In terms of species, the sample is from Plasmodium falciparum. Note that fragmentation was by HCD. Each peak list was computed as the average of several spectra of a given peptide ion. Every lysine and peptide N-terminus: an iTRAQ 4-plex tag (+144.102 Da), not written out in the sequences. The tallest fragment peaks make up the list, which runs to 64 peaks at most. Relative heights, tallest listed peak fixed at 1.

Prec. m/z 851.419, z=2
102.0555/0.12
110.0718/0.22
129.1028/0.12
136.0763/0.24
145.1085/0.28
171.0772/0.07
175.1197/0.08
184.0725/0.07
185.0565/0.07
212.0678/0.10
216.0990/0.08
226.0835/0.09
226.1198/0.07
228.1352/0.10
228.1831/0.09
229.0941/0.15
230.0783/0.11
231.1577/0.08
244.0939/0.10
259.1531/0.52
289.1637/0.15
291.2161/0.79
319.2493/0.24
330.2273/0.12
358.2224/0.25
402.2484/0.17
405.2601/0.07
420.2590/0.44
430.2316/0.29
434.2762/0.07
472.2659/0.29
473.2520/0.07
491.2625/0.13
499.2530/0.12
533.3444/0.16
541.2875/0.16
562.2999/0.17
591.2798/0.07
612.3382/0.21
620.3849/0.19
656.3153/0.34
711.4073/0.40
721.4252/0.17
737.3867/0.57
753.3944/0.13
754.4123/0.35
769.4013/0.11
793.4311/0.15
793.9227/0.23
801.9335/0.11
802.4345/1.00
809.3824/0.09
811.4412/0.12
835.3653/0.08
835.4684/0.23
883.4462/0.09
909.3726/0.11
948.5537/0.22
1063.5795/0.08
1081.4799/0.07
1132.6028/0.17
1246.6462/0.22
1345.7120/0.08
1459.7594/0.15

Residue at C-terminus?
Lysine, K.

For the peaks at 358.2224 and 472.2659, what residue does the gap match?
The spacing of 114.0435 matches asparagine (N), whose residue mass is 114.0429.

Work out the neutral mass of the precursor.
Neutral mass = 2 × (m/z − 1.00728) = 1700.823 Da.

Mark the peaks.
802.4345 (precursor-98(2+)), 291.2161 (y1), 259.1531 (b1), 420.2590 (y2), 656.3153 (b5-98), 472.2659 (b3), 145.1085 (whole tag), 358.2224 (b2), 835.4684 (y6), 1246.6462 (y10-98), 948.5537 (y7), 721.4252 (y5), 402.2484 (y2-18), 1132.6028 (y9-98), 541.2875 (b4-98), 533.3444 (y3), 102.0555 (E immonium), 330.2273 (a2), 769.4013 (b6-98), 228.1352 (int. IN), 883.4462 (b7-98), 1063.5795 (y8), 1345.7120 (y11-98), 231.1577 (a1), 216.0990 (int. NT)

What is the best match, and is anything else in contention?
* NVNS(+79.97)DINTSIEK	99%

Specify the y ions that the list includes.
y1, y2, y3, y5, y6, y7 and y8.

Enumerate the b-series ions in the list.
b1, b2 and b3.

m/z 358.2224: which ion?
The ion at m/z 358.2224 is b2, corresponding to the first 2 residues (NV), charge 1+.